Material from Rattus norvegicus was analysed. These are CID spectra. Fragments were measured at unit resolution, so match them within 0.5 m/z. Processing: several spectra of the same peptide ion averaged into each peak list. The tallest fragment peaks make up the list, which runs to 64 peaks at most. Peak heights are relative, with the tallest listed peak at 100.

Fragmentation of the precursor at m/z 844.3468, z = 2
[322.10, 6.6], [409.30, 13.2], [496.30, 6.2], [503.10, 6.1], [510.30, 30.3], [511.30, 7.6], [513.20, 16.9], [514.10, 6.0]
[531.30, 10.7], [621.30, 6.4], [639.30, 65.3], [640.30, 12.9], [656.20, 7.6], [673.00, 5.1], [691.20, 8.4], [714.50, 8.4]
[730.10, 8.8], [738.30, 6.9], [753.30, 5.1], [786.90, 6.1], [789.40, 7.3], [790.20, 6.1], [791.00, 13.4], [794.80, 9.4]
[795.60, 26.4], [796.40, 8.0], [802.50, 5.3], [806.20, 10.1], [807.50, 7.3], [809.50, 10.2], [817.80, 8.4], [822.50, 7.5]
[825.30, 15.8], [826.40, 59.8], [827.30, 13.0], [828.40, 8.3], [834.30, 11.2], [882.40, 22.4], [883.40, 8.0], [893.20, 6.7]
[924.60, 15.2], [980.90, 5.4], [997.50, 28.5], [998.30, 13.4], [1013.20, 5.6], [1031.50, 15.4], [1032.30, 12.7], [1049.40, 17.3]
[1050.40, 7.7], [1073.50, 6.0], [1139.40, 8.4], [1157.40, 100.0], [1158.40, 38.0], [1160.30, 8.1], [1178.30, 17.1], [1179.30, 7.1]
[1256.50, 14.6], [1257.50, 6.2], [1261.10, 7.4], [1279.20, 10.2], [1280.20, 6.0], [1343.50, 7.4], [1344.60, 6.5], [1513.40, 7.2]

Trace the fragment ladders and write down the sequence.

The precursor m/z of 844.3468 at charge 2+ translates to a neutral mass of 1686.679 Da.

Starting from water plus a proton (19.018), the y series reads from the C-terminus:
y2 322.10: +303.08 = a gap, perhaps F + R, or M(+15.99) + R
y3 409.30: +87.20 = S
y4 510.30: +101.00 = T
y5 639.30: +129.00 = E
y6 738.30: +99.00 = V
y7 795.60: +57.30 = G
y8 882.40: +86.80 = S
y9 997.50: +115.10 = D
y? 1157.40: +159.90 = a gap, perhaps C + G
y? 1256.50: +99.10 = V
y? 1343.50: +87.00 = S
What is left from the last y ion to MH+: 344.19 = a gap that this step does not resolve

The b ions, taken from the N-terminus, build up from a proton (1.007):
b? 531.30: +530.29 = a gap that this step does not resolve
b? 691.20: +159.90 = a gap, perhaps C + G
b? 806.20: +115.00 = D
b? 893.20: +87.00 = S
b? 1049.40: +156.20 = a gap, perhaps R, or G + V
b? 1178.30: +128.90 = E
b? 1513.40: +335.10 = a gap that this step does not resolve
Going from the last b ion to the whole peptide (MH+ minus water): 156.28 = R

b 1513.40 plus y 322.10 differs from the neutral mass plus two protons by 146.81 = F

These singly charged ions give only part of the sequence: [344.19]SV[159.90]DSGVETSFR.

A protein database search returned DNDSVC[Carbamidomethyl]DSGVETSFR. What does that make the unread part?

Gap 344.19 -> DND (344.097)
Gap 159.90 -> C[Carbamidomethyl] (160.031)
Calculated mass 1686.679 Da; observed 1686.679 Da.

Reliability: very high, 99%
Assignments: [(322.10, "y2"), (409.30, "y3"), (503.10, "a5"), (510.30, "y4"), (511.30, "y4 isotope"), (513.20, "b5-H2O"), (531.30, "b5"), (621.30, "y5-H2O"), (639.30, "y5"), (640.30, "y5 isotope"), (691.20, "b6"), (730.10, "y13++"), (738.30, "y6"), (786.90, "y14++"), (789.40, "b7-NH3"), (795.60, "y7"), (796.40, "y7 isotope"), (806.20, "b7"), (882.40, "y8"), (883.40, "y8 isotope"), (893.20, "b8"), (997.50, "y9"), (1031.50, "b10-H2O"), (1032.30, "b10-H2O isotope"), (1049.40, "b10"), (1050.40, "b10 isotope"), (1139.40, "y10-H2O"), (1157.40, "y10"), (1158.40, "y10 isotope"), (1160.30, "b11-H2O"), (1178.30, "b11"), (1179.30, "b11 isotope"), (1256.50, "y11"), (1257.50, "y11 isotope"), (1343.50, "y12"), (1344.60, "y12 isotope"), (1513.40, "b14")]